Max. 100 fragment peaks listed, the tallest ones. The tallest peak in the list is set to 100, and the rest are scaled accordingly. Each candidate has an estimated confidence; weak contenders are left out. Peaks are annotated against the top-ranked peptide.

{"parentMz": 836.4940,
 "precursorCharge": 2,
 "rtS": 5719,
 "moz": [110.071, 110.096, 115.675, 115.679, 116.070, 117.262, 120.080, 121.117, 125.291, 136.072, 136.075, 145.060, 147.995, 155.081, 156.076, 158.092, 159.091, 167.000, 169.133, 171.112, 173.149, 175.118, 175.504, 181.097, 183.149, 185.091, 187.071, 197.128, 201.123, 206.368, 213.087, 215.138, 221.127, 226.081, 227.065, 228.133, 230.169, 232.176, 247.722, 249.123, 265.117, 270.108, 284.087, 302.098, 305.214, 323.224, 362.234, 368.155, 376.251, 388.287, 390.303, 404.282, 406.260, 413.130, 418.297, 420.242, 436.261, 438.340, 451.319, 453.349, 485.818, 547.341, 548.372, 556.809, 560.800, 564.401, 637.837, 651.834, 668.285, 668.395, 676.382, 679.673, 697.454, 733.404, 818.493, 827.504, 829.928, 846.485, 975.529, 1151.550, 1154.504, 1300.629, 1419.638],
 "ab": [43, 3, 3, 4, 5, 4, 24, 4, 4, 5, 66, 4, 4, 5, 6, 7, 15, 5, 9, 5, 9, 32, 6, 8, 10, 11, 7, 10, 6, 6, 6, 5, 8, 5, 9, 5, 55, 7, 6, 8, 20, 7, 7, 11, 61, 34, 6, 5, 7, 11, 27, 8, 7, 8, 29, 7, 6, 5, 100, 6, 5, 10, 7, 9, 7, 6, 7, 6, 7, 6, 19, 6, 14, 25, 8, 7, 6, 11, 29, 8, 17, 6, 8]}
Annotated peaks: 120.080 -> imm(F), 305.214 -> whole tag, 390.303 -> a(1), 418.297 -> b(1), 451.319 -> y(1), 547.341 -> b(2), 676.382 -> b(3), 697.454 -> y(3), 733.404 -> b(4), 818.493 -> a(5), 846.485 -> b(5), 975.529 -> b(6)
Best candidate: [+304.2071]-IEEGIEFVK[+304.2071] (confident)
Modifications: a TMTpro tag on the N-terminus and a TMTpro tag on K9
Error: -0.3 ppm
Intensity explained: 34%
Bond coverage: 7 of 8
Protein match: Peptidylprolyl isomerase domain and WD repeat-containing protein 1 (Ppwd1, Q8CEC6)
Position in protein: 119-127
Taxon: Mus musculus
Precursor neutral mass: 1670.973 Da
Order not fixed by the main ion series: F7-V8

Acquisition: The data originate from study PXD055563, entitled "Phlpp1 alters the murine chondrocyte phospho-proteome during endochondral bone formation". The sample under study is from Mus musculus. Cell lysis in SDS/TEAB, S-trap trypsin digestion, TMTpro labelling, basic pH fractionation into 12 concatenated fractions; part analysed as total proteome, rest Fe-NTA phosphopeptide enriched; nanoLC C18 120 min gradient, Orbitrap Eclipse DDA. The sample: material: chondrocytes; extract: total protein (unenriched); fraction: 12. The digestion used trypsin.